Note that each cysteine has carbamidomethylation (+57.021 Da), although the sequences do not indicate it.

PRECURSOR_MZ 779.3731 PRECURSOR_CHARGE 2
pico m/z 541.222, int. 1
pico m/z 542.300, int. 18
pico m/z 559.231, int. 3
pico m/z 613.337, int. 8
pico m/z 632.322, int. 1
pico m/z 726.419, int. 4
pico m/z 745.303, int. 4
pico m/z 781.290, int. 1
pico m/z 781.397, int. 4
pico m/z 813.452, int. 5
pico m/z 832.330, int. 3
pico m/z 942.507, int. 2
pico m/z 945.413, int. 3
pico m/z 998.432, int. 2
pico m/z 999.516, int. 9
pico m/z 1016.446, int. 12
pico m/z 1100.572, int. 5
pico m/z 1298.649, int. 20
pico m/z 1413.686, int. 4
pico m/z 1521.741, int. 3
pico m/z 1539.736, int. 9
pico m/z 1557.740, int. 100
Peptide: GSDPTTGESLAPGGGVR
Estimated probability: 99%
Mods: none
Chemical formula: C63H104N20O26
Calculated mass: 1556.7431 Da
Precursor mass error: -7.3 ppm
Intensity explained: 91%
Cleavages seen: 8 of 16
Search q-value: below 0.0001
Protein match: UspA domain-containing protein (PDIGIT_LOCUS3795, A0A9W4U7J7)
Position in protein: 232-248
Peak assignments: parent = 1557.740, y14 = 1298.649, y6 = 542.300, b11 = 1016.446, y11 = 999.516, y7 = 613.337, y12 = 1100.572, y9 = 813.452, y15 = 1413.686, b8 = 745.303, y8 = 726.419, b9 = 832.330, b6 = 559.231, b10 = 945.413, b11-H2O = 998.432, b6-H2O = 541.222

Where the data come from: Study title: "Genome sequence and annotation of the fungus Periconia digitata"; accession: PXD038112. Species sampled: Periconia digitata. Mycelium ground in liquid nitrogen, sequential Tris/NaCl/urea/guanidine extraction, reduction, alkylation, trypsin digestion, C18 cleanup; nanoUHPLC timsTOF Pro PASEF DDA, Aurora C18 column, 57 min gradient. Experimental condition: strain: Y3 (CNCM I-4278); material: mycelium. Enzyme used for proteolysis: trypsin. Which instrument? timsTOF Pro.